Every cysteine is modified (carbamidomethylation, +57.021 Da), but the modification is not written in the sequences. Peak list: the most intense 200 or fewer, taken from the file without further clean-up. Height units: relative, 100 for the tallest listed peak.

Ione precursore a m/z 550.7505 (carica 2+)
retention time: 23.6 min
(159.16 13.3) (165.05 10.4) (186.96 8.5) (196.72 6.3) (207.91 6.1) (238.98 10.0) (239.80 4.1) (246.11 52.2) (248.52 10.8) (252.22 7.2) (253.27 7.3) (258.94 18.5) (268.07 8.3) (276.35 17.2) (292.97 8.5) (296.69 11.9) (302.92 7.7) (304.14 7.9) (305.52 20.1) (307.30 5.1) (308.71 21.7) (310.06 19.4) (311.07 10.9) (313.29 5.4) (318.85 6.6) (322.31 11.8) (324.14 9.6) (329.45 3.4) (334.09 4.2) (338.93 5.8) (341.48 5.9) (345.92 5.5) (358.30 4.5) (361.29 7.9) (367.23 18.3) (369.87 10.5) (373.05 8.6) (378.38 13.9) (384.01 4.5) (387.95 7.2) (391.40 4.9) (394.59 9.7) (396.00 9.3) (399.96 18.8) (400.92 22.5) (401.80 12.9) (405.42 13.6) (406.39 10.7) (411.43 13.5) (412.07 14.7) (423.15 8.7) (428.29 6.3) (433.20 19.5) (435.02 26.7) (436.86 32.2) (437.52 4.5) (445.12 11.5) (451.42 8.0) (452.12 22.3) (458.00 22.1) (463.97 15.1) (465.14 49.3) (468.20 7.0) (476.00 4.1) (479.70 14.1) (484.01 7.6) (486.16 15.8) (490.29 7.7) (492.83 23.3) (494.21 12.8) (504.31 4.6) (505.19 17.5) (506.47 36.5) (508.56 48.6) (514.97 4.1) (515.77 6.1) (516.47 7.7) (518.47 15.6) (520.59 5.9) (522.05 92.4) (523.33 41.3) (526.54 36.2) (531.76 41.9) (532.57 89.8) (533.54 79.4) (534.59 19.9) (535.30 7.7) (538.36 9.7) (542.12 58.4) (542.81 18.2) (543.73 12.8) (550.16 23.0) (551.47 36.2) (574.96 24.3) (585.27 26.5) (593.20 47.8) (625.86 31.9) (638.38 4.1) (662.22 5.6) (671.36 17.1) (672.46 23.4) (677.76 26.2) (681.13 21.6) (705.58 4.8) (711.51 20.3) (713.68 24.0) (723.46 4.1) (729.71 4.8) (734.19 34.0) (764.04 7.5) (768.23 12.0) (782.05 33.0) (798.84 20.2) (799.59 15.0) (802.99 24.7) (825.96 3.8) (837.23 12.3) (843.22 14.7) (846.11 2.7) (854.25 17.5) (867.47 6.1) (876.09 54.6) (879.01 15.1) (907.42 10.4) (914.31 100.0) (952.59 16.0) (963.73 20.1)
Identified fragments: 159.16 a2 | 186.96 b2 | 246.11 y2 | 412.07 b4-H2O | 542.12 precursor-H2O^2+ | 593.20 b5 | 671.36 y5 | 837.23 b7-H2O | 914.31 y7
Candidate peptides:
  SVDQYMMAR - 95%
PTMs: none
Molecular formula: C45H73N13O15S2
Calculated mass: 1099.4791 Da
Precursor error: +6.7 ppm
Bond coverage: 4 of 8
Protein match: Isoleucine--tRNA ligase (ileS, A0A2T5IR36)
Position in protein: 674-682
Observed mass: 1099.486 Da
Stretches of unproven order: S1-V2, D3-Q4, A8-R9

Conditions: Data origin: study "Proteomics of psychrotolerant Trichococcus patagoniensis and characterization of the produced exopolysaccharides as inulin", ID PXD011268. The sample analysed here came from Trichococcus patagoniensis. Recorded for this sample: strain: DSM 18806T; material: cells; treatment: growth at 30 °C; extract: French press lysate, in-gel tryptic digest; fraction: gel slice a. Proteolysis was carried out with trypsin. Spectra were recorded on LTQ Orbitrap using CID fragmentation. The fragment scans are low resolution (about ±0.5 m/z).